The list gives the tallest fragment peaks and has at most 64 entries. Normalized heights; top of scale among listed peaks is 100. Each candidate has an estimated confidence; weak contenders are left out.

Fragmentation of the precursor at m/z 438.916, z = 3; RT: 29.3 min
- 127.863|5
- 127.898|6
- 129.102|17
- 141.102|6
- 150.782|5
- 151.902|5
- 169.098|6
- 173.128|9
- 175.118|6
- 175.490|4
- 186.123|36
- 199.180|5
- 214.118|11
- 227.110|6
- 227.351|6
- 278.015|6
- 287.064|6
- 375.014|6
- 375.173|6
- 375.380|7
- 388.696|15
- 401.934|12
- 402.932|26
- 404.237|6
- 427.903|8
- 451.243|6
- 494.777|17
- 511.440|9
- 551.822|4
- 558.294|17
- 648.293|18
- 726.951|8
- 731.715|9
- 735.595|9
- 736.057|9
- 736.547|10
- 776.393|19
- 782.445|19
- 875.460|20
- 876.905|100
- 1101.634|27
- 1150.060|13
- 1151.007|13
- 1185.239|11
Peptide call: NVILVKEENTR (99%)
Chemical formula: C56H99N17O19
Share of listed intensity explained: 30%
Organism: Homo sapiens
Observed mass: 1313.726 Da
Residues the ladder does not order: N1-V2, E7-T10
Annotation:
- 127.863|5 = none
- 127.898|6 = none
- 129.102|17 = none
- 141.102|6 = none
- 150.782|5 = none
- 151.902|5 = none
- 169.098|6 = none
- 173.128|9 = none
- 175.118|6 = y1
- 175.490|4 = none
- 186.123|36 = a2
- 199.180|5 = none
- 214.118|11 = b2
- 227.110|6 = none
- 227.351|6 = none
- 278.015|6 = none
- 287.064|6 = none
- 375.014|6 = none
- 375.173|6 = none
- 375.380|7 = none
- 388.696|15 = y6²⁺
- 401.934|12 = none
- 402.932|26 = none
- 404.237|6 = none
- 427.903|8 = none
- 451.243|6 = none
- 494.777|17 = y8²⁺
- 511.440|9 = none
- 551.822|4 = none
- 558.294|17 = none
- 648.293|18 = y5
- 726.951|8 = none
- 731.715|9 = none
- 735.595|9 = none
- 736.057|9 = none
- 736.547|10 = none
- 776.393|19 = y6
- 782.445|19 = none
- 875.460|20 = y7
- 876.905|100 = none
- 1101.634|27 = y9
- 1150.060|13 = none
- 1151.007|13 = none
- 1185.239|11 = none

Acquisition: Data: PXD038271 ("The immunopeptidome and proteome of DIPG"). The sample is from Homo sapiens. Immunopeptidomics of patient-derived diffuse intrinsic pontine glioma (DIPG) cell lines to find HLA class I-presented peptide targets for immunotherapy. Four HLA-A*02:01-positive cell lines were lysed and HLA complexes captured sequentially, first with the anti-HLA-A2 antibody BB7.2, then with the pan class I antibody W6/32, giving one run per antibody per line. Prep note: protease digestion skipped.